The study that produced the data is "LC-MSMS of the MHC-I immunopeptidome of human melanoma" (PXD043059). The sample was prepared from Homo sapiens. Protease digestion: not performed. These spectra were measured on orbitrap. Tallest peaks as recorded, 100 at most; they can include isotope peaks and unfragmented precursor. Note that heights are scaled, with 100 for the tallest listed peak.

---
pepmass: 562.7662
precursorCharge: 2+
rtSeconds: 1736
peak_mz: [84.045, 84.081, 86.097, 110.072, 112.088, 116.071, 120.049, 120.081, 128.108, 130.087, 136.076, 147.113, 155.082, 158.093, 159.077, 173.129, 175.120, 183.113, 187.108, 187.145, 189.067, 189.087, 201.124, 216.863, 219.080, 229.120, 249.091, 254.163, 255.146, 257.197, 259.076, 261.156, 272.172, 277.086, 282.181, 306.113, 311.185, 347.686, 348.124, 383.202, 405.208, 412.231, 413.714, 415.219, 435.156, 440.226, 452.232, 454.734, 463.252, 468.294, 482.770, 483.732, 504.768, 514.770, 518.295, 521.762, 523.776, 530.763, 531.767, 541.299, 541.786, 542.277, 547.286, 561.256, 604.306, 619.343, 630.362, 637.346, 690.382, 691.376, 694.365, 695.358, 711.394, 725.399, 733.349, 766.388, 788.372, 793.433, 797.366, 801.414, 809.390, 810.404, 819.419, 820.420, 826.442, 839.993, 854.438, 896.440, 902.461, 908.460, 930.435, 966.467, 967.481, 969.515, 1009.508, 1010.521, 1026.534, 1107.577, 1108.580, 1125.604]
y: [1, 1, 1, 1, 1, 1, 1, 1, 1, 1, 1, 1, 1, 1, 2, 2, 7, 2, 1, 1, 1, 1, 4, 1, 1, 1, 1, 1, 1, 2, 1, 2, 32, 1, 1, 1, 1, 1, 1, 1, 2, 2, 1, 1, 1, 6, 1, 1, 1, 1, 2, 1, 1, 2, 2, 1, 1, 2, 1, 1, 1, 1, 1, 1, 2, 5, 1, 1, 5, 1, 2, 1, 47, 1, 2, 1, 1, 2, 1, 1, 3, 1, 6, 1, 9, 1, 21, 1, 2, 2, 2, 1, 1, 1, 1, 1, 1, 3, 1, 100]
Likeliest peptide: SAM[Oxidation]EATITER
Posterior probability: 0.90
PTMs: oxidation on M3 | Chemical formula: C44H77N13O19S | Calculated mass: 1123.5179 Da | Mass error: -0.1 ppm | Bond coverage: 7 of 9 | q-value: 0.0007 | From protein: ER membrane protein complex subunit 1 (EMC1, Q8N766) | Residues: 845-854 | Organism: Homo sapiens | Observed mass: 1123.518 Da
Fragment annotation:
- 175.120: y_1 +R
- 405.208: y_3 +TE
- 518.295: y_4 +I
- 619.343: y_5 +T
- 690.382: y_6 +A
- 819.419: y_7 +E
- 966.467: y_8 +M[Oxidation]
- 483.732: y_8²⁺
- 159.077: b_2 +SA
- 306.113: b_3 +M[Oxidation]
- 435.156: b_4 +E
- 158.093: y_1-NH3
- 801.414: y_7-H2O
- 902.461: y_8-CH4SO
- 84.045: Imm-E-H2O
- 86.097: Imm-L/I
- 112.088: Imm-R-NH3
- 820.420: y_7 iso1